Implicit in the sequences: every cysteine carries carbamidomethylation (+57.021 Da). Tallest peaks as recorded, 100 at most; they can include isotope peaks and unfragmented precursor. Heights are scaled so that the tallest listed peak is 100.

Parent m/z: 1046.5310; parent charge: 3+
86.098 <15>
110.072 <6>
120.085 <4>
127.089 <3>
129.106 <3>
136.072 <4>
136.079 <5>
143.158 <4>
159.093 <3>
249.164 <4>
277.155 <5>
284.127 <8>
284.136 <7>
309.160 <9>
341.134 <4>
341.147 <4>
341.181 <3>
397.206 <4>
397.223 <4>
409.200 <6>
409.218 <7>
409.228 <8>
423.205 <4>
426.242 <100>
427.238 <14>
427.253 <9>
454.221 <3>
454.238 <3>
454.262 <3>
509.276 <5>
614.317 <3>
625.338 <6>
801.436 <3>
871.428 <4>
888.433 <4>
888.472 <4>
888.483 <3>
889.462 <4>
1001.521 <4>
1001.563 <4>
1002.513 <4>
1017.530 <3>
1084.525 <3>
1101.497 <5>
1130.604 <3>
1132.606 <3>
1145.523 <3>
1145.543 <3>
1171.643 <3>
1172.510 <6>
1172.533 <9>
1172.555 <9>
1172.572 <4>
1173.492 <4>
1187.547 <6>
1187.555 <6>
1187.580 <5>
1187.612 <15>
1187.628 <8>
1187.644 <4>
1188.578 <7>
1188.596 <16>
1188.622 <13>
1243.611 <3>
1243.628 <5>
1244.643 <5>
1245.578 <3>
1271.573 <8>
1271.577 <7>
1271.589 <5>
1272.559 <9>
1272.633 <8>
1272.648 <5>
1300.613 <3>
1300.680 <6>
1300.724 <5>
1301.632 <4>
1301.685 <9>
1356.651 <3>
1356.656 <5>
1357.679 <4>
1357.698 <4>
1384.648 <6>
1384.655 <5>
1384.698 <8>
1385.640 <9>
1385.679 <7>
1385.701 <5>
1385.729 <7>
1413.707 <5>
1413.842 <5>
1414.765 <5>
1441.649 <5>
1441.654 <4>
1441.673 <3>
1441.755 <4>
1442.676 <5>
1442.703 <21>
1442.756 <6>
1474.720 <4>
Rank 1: TSPDGRENMLAVLGPGELIGELSLFDPGPR
ID confidence: 90%
Modifications: none; Formula: C137H221N37O45S; Calculated monoisotopic mass: 3136.5863 Da; Share of listed intensity explained: 35%; Bond coverage: 11 of 29; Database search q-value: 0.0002; Protein: CRP-like cAMP-activated global transcriptional regulator (D3105_22645, A0A2U8NNR7); Protein positions: 60-89; Organism: Streptomyces globisporus; Measured neutral mass: 3136.571 Da; Order not fixed by the main ion series: T1-L10, G14-L18, L24-D26, P27-R30
Assigned peaks: 86.098 imm(L/I), 284.127 PGE internal, 341.147 GPGE internal, 397.206 PGEL internal, 409.218 y4-NH3, 426.242 y4, 801.436 y7, 871.428 y8-NH3, 888.472 y8, 1001.563 y9, 1101.497 b10, 1130.604 y10, 1132.606 y22-NH3++, 1172.533 b11, 1187.612 y11, 1243.611 a12, 1271.589 b12, 1300.680 y12, 1301.685 y12 isotope, 1356.656 b26++, 1384.698 b13, 1385.701 b13 isotope

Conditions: The sample originates from Streptomyces globisporus. The sample: material: mycelium; setting: rhizosphere isolate of wild medicinal plants; medium: ISP-4 broth; time: 3 days growth; extract: intracellular proteins, tryptic digest. Digested with trypsin. The peptides were measured on TripleTOF 5600.